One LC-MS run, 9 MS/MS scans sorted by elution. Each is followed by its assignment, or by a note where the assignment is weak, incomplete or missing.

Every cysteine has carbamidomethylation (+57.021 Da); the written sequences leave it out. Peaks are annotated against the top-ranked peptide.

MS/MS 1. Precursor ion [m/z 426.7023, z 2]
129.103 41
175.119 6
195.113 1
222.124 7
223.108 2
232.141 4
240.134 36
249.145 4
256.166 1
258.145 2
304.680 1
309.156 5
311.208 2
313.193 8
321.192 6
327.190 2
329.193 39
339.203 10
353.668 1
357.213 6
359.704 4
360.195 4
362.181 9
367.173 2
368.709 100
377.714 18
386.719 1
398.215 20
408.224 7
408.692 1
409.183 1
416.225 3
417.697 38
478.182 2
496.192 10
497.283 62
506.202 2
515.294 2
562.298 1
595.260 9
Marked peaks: y1 (175.119), y2 (232.141), b2-H2O (240.134), y5-H3PO4++ (249.145), b2 (258.145), y6-H3PO4++ (313.193), y3 (329.193), b3-H2O (339.203), y6-NH3++ (353.668), b3 (357.213), y6++ (362.181), parent-H3PO4++ (377.714), y4-H3PO4 (398.215), parent-H2O++ (417.697), y4-H2O (478.182), y4 (496.192), y5-H3PO4 (497.283), b4-H2O (506.202), y5 (595.260)
Candidate: EKVS[Phospho]PGR
Confidence in the match: almost certain, 99%
Explained intensity: 59%; Source protein: Huntingtin (HTT, P42858); Species: Homo sapiens; Order not shown by the fragments: none

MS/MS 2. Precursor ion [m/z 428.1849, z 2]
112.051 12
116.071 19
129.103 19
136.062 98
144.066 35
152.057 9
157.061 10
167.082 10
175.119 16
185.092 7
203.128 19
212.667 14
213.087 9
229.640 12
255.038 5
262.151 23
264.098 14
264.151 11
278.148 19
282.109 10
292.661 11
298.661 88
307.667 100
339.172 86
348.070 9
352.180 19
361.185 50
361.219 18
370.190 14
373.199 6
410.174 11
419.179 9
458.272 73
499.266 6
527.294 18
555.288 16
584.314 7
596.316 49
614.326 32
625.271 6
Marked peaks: a1 (116.071), b1 (144.066), y1 (175.119), b2-H2O (213.087), y4++ (229.640), y2 (262.151), y5-H3PO4++ (264.151), y6-H3PO4++ (307.667), y3 (361.219), parent-H2O++ (419.179), y4 (458.272), y5-H3PO4 (527.294), y6-H3PO4 (614.326), y5 (625.271)
Candidate: [Acetyl]-TSS[Phospho]PVSR
Confidence in the match: almost certain, 99%
Explained intensity: 38%; Source protein: Mapk-regulated corepressor-interacting protein 1 (MCRIP1, C9JLW8); Species: Homo sapiens; Order not shown by the fragments: none

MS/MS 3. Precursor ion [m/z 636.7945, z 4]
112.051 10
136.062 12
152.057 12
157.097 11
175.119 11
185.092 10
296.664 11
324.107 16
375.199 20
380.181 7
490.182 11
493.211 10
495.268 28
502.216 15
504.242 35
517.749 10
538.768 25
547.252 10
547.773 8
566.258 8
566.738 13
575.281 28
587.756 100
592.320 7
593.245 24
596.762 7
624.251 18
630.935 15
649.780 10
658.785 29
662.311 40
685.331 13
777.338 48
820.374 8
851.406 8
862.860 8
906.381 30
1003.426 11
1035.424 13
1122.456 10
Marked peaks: y1 (175.119), y7++ (380.181), b10-H3PO4++ (538.768), y5 (575.281), b10++ (587.756), y6 (662.311), b6 (777.338)
Candidate: KMRS[Phospho]PPGENPSPQGELPSPESSR
Confidence in the match: more likely than not, 75%
Close rivals: KMRSPPGENPS[Phospho]PQGELPSPESSR - less likely, 15%
Same sequence; the site is what is uncertain.
Source protein: Zinc finger protein 496 (ZNF496, Q96IT1); Species: Homo sapiens

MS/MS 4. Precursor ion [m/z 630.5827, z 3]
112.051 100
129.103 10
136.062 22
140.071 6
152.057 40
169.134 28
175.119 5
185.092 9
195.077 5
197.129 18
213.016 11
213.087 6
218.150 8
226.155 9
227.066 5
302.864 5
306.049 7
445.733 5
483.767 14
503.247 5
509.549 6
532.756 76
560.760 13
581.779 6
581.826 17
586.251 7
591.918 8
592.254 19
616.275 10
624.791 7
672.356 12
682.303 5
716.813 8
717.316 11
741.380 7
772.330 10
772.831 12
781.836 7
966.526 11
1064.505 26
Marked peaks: y1 (175.119), b2-H2O (213.087), y7++ (445.733), y8++ (503.247), y9++ (560.760), y10-NH3++ (616.275), y10++ (624.791), y11++ (682.303), y12-H3PO4++ (716.813), y12-H3PO4++ M+1 (717.316)
Candidate: ETES[Phospho]DQDDEIEKTDR
Confidence in the match: highly likely, 85%
Close rivals: ET[Phospho]ESDQDDEIEKTDR - less likely, 5%
Same sequence; the site is what is uncertain.
Explained intensity: 13%; Source protein: Ankyrin-3 (ANK3, Q12955); Species: Homo sapiens; Order not shown by the fragments: E1-S4, E9-D14

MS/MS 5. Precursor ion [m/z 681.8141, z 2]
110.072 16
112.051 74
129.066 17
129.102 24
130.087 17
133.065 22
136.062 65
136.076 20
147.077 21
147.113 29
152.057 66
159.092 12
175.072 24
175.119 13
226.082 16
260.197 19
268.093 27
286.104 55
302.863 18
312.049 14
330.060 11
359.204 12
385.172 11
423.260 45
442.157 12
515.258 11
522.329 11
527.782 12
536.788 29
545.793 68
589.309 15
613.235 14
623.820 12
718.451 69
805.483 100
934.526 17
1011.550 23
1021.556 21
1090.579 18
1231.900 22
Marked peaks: y1-H2O (129.102), y1-NH3 (130.087), imm. Y (136.076), a2 (147.077), y1 (147.113), b2 (175.072), y2 (260.197), y3 (423.260), y4 (522.329), y10-H3PO4++ (545.793), y11-H3PO4++ (589.309), y6 (718.451), y7 (805.483), y8 (934.526), y9 (1021.556), y10-H3PO4 (1090.579)
Candidate: SSS[Phospho]SESPVVYLK
Confidence in the match: highly likely, 95%
Explained intensity: 47%; Source protein: Diacylglycerol kinase gamma (DGKG, P49619); Species: Homo sapiens; Order not shown by the fragments: P7-V8

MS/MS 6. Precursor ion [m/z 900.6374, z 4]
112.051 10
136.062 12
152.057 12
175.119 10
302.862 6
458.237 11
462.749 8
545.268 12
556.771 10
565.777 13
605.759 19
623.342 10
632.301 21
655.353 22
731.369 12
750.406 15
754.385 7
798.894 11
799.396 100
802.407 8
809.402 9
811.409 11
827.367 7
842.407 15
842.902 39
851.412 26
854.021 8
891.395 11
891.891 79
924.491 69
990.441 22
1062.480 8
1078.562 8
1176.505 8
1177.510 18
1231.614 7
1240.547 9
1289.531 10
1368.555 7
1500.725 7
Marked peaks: y1 (175.119), y4 (458.237), b10++ (462.749), y5 (545.268), y12-H3PO4++ (556.771), y12++ (605.759), y6 (632.301), y7 (731.369), b8 (754.385), y8 (802.407), b9 (811.409), b10 (924.491), b12 (1078.562), y27-H3PO4++ (1289.531)
Candidate: SAGRPDAVGLPGPGGSEDTASDVS[Phospho]EPSGS[Phospho]AVSSPGER
Confidence in the match: less likely, 15%
Close rivals: SAGRPDAVGLPGPGGS[Phospho]EDTASDVSEPSGS[Phospho]AVSSPGER - less likely, 10%; SAGRPDAVGLPGPGGSEDTAS[Phospho]DVSEPSGS[Phospho]AVSSPGER - less likely, 10%; SAGRPDAVGLPGPGGSEDTASDVS[Phospho]EPS[Phospho]GSAVSSPGER - less likely, 10%
Same sequence; the site is what is uncertain.

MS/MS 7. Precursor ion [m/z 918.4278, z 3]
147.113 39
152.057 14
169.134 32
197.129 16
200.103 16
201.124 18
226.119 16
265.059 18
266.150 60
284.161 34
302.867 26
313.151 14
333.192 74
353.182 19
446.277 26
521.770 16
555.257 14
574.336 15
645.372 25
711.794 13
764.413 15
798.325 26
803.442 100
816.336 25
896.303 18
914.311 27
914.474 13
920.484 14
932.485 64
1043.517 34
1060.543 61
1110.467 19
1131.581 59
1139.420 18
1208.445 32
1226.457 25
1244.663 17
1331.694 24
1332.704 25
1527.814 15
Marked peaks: y1 (147.113), internal-PV-CO (169.134), internal-PV (197.129), internal-AQ (200.103), internal-SL (201.124), internal-PQ (226.119), b2 (265.059), internal-SPV-H2O (266.150), internal-SPV (284.161), internal-PQS (313.151), y2 (333.192), y3 (446.277), y9-H2O++ (521.770), b6-H3PO4 (555.257), y4 (574.336), y5 (645.372), y14++ (764.413), y7 (803.442), b8-H3PO4 (816.336), b8-H2O (896.303), b8 (914.311), y8-H2O (914.474), y17++ (920.484), y8 (932.485), y9-NH3 (1043.517), y9 (1060.543), y10 (1131.581), b10 (1139.420), b11-H2O (1208.445), b11 (1226.457), y11 (1244.663), y12 (1331.694), y12 M+1 (1332.704), y14 (1527.814)
Candidate: S[Phospho]PSGPFCTPQSPVSLAQEGTAQIWK
Confidence in the match: highly likely, 85%
Close rivals: SPS[Phospho]GPFCTPQSPVSLAQEGTAQIWK - less likely, 15%
Same sequence; the site is what is uncertain.
Explained intensity: 90%; Source protein: Regulator of G-protein signaling 12 (RGS12, O14924); Species: Homo sapiens; Order not shown by the fragments: S1-P2, S3-T8, P9-Q10, P12-V13, G19-T20

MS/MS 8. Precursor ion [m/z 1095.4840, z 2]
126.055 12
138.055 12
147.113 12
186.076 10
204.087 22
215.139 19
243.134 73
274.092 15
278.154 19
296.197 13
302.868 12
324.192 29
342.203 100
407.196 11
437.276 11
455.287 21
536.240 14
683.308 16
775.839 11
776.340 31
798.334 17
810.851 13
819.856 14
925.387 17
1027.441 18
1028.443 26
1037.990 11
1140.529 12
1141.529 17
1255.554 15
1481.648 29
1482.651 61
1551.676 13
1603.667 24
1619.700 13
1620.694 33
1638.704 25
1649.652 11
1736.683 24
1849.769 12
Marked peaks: y1 (147.113), a2 (215.139), b2 (243.134), y2 (278.154), b3-H2O (324.192), b3 (342.203), y3 (407.196), b4-H2O (437.276), b4 (455.287), y4 (536.240), y5 (683.308), y13-H3PO4++ (775.839), y6 (798.334), y8 (1027.441), y9 (1140.529), y10 (1255.554), y12 (1481.648)
Candidate: ELVLSS[Phospho]PEDLTQDFEEMK
Confidence in the match: almost certain, 98%
Explained intensity: 49%; Source protein: Microtubule-associated protein 1A (MAP1A, P78559); Species: Homo sapiens; Order not shown by the fragments: E1-L2, S5-S6, P7-E8, T11-Q12

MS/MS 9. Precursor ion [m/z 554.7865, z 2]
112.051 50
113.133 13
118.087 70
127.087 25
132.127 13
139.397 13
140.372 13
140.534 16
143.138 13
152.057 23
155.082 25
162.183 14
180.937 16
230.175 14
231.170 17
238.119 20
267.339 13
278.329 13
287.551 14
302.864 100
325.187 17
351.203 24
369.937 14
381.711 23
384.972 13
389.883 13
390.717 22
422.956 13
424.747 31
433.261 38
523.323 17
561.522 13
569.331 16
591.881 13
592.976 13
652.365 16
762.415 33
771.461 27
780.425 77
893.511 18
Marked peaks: y1 (118.087), a2 (127.087), b2 (155.082), y2 (231.170), b3-H2O (238.119), b4-H2O (351.203), b6 (569.331), b7-H3PO4 (652.365), b8-H3PO4 (780.425), b9-H3PO4 (893.511)
Candidate: GPTISLT[Phospho]QIV
Confidence in the match: highly likely, 85%
Close rivals: GPT[Phospho]ISLTQIV - less likely, 10%; GPTIS[Phospho]LTQIV - less likely, 5%
Same sequence; the site is what is uncertain.
Explained intensity: 32%; Source protein: V-type proton ATPase subunit S1 (ATP6AP1, Q15904); Species: Homo sapiens; Order not shown by the fragments: G1-P2, T3-L6, T7-Q8

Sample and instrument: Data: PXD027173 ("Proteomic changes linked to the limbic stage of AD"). Material from Homo sapiens was analysed. Postmortem brain regions affected in the limbic stage of Alzheimer's disease (Braak III-IV) were compared with control brains by global proteomics, acetylation stoichiometry and phosphoproteomics. The regions are total hippocampus, CA1, entorhinal cortex and perirhinal cortex. Only 7 runs are deposited here, all from Alzheimer's disease tissue, mostly phosphoproteome runs. Sample conditions: material: brain tissue, entorhinal cortex; clinical group: Alzheimer's disease (Braak stage III-IV); extract: Fe(III)-IMAC phosphopeptide enrichment. The protein sample was treated with trypsin for digestion. Spectra were recorded on Q Exactive HF using HCD fragmentation.